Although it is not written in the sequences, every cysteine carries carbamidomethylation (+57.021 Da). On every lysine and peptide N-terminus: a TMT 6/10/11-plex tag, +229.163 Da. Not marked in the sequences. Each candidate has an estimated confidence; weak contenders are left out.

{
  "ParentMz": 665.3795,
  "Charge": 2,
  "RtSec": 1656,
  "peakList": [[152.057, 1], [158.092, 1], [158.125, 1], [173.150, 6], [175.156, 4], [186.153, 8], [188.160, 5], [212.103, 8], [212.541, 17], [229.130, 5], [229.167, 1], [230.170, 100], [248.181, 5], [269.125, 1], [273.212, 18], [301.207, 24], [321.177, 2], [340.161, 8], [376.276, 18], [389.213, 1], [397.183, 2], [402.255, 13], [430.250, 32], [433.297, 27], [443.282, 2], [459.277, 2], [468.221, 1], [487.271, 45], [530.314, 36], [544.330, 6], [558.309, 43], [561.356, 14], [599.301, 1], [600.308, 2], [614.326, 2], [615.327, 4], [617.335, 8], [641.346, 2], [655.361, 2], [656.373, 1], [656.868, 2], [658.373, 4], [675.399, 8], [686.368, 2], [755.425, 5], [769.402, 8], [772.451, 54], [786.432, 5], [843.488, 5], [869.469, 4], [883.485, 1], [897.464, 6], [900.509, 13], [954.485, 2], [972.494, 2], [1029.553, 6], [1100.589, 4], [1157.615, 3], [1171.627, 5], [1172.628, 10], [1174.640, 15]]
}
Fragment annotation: int. PN = 212.103; cleaved tag = 230.170; a1+ = 273.212; b1+ = 301.207; int. PNQ = 340.161; y1+ = 376.276; int. PNQG = 397.183; a2+ = 402.255; b2+ = 430.250; y2+ = 433.297; a3+ = 459.277; b3+ = 487.271; a4+ = 530.314; y3-NH3+ = 544.330; b4+ = 558.309; y3+ = 561.356; b5+ = 655.361; precursor-H2O++ = 656.373; precursor-NH3++ = 656.868; y4-NH3+ = 658.373; y4+ = 675.399; y5-NH3+ = 755.425; b6+ = 769.402; y5+ = 772.451; y6+ = 843.488; a7+ = 869.469; y7-NH3+ = 883.485; b7+ = 897.464; y7+ = 900.509; b8+ = 954.485; y8+ = 1029.553
Match: AEGAPNQGK (confidence 99%)
PTMs: only the fixed ones
Molecular formula: C51[13C]8H98N14[15N]2O18
Cleavages seen: 8 of 8
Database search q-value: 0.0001
Protein match: Ribosome-binding protein 1 (Rrbp1, Q99PL5)

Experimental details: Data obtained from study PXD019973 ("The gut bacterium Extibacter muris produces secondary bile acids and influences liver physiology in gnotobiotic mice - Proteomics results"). Sample origin: Mus musculus. Conditions of this sample: material: liver. Proteins were digested with trypsin. Spectra from Q Exactive HF.